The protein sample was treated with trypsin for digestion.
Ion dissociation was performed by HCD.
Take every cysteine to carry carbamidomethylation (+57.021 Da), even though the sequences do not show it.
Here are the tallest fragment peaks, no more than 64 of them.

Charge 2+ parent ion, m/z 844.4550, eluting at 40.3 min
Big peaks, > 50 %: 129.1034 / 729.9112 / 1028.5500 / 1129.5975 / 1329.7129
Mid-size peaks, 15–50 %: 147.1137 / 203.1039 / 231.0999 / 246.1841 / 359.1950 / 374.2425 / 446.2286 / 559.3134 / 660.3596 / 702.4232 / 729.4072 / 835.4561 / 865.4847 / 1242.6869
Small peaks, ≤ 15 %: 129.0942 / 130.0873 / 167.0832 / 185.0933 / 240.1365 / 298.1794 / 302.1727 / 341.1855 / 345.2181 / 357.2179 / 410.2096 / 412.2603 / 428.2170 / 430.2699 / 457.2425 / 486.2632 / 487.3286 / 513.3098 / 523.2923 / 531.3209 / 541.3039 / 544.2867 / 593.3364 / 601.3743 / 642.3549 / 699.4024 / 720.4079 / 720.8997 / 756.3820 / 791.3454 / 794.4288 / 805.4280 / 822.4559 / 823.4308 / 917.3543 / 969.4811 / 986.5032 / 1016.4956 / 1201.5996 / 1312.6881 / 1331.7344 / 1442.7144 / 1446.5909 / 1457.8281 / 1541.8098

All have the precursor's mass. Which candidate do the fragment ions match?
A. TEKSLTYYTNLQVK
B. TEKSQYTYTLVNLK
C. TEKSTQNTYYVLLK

A

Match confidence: 99%
Explained peaks:
m/z 129.10: y1-H2O
m/z 130.09: y1-NH3
m/z 147.11: y1
m/z 203.10: a2
m/z 231.10: b2
m/z 246.18: y2
m/z 302.17: int SLT
m/z 341.19: b3-H2O
m/z 357.22: y3-NH3
m/z 359.20: b3
m/z 374.24: y3
m/z 428.22: b4-H2O
m/z 430.27: int KSLT
m/z 446.23: b4
m/z 457.24: int TNLQ
m/z 487.33: y4
m/z 531.32: a5
m/z 541.30: b5-H2O
m/z 559.31: b5
m/z 601.37: y5
m/z 642.35: b6-H2O
m/z 660.36: b6
m/z 702.42: y6
m/z 720.41: y12-H2O²⁺
m/z 720.90: y12-NH3²⁺
m/z 729.41: y12²⁺
m/z 729.91: y12²⁺ iso1
m/z 805.43: b7-H2O
m/z 823.43: b7
m/z 835.46: precursor-H2O²⁺
m/z 865.48: y7
m/z 969.48: b8-NH3
m/z 986.50: b8
m/z 1028.55: y8
m/z 1129.60: y9
m/z 1201.60: b10
m/z 1242.69: y10
m/z 1312.69: y11-NH3
m/z 1329.71: y11
m/z 1442.71: b12
m/z 1457.83: y12
m/z 1541.81: b13